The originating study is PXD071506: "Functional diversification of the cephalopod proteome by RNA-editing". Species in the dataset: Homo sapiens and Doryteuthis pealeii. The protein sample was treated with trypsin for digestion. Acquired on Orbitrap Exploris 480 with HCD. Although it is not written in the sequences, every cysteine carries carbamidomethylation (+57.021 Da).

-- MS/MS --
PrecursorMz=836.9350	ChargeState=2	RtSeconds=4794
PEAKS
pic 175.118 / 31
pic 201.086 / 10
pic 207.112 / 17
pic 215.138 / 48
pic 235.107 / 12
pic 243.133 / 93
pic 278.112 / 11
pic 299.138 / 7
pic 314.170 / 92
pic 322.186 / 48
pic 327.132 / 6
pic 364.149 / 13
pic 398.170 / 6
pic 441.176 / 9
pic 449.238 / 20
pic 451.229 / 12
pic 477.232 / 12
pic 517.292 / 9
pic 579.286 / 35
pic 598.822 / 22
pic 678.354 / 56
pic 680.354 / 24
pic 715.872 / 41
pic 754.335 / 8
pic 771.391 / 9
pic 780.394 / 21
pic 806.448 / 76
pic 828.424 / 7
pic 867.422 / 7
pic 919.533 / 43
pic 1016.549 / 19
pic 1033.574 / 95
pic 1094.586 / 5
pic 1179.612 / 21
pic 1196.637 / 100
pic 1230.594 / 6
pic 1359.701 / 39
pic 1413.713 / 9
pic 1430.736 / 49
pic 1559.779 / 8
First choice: IEAYYNLKVQEFR
Conf.: almost certain
Lower-ranked matches: none
Mods: none
Elemental formula: C78H117N19O22
Mass error: -3.9 ppm
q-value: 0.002
Precursor neutral mass: 1671.855 Da
Peptide ends: one end was not made by the enzyme
Stretches of unproven order: none
Assignments:
* 1196.64 = y9
* 1033.57 = y8
* 243.13 = b2
* 314.17 = b3
* 806.45 = y6
* 678.35 = y5
* 1430.74 = y11
* 215.14 = a2
* 322.19 = y2
* 919.53 = y7
* 715.87 = y11++
* 1359.70 = y10
* 579.29 = y4
* 175.12 = y1
* 680.35 = y10++
* 598.82 = y9++
* 1179.61 = y9-NH3
* 780.39 = y12++
* 449.24 = a4
* 1016.55 = y8-NH3
* 207.11 = internal AY-CO
* 364.15 = internal EAY
* 477.23 = b4
* 451.23 = y3
* 235.11 = internal AY
* 278.11 = internal YN
* 201.09 = internal EA
* 441.18 = internal YYN
* 517.29 = y8++
* 771.39 = y12-H2O++
* 1413.71 = y11-NH3
* 1559.78 = y12
* 754.34 = b6
* 299.14 = internal YY-CO
* 828.42 = prec-NH3++
* 867.42 = b7
* 398.17 = internal AYY
* 327.13 = internal YY
* 1094.59 = b9